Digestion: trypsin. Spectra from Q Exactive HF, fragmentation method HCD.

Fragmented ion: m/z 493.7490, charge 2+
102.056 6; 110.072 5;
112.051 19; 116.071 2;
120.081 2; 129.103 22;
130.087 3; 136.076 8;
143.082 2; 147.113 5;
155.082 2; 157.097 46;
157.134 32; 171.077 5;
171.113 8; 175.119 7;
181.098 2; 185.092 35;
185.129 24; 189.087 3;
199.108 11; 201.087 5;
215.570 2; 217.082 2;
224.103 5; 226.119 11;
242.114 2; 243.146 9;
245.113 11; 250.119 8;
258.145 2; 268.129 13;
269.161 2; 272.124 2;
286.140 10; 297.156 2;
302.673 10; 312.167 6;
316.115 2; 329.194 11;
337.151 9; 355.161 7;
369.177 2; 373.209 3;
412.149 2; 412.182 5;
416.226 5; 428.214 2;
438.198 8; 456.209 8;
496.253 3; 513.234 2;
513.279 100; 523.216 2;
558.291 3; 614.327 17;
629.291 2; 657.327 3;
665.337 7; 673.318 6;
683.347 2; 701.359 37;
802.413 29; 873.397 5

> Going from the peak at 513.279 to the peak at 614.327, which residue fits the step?
The spacing of 101.048 matches threonine (T), whose residue mass is 101.048.

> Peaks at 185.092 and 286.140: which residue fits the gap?
Taking the difference yields 101.048, in agreement with threonine (T), residue mass 101.048.

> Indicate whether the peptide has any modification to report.
No modification to report.

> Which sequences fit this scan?
SPTSTPSPGR, firm, 99%

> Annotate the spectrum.
155.08: int(PG) | 157.10: a2 | 171.08: int(TS-H2O) | 171.11: int(PT-CO) | 175.12: y1 | 181.10: int(PT-H2O) | 185.09: b2 | 189.09: int(TS) | 199.11: int(PT) | 224.10: int(SPG-H2O) | 242.11: int(SPG) | 258.15: a3 | 268.13: b3-H2O | 286.14: b3 | 312.17: y3-NH3 | 329.19: y3 | 355.16: b4-H2O | 416.23: y4 | 456.21: b5-H2O | 496.25: y5-NH3 | 513.28: y5 | 614.33: y6 | 683.35: y7-H2O | 701.36: y7 | 802.41: y8

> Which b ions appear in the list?
b2 and b3.

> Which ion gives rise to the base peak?
The peak at m/z 513.279 is y5: the last 5 residues (PSPGR), charge 1+.

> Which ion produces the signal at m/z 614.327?
The signal at m/z 614.327 corresponds to y6, namely the last 6 residues (TPSPGR), charge 1+.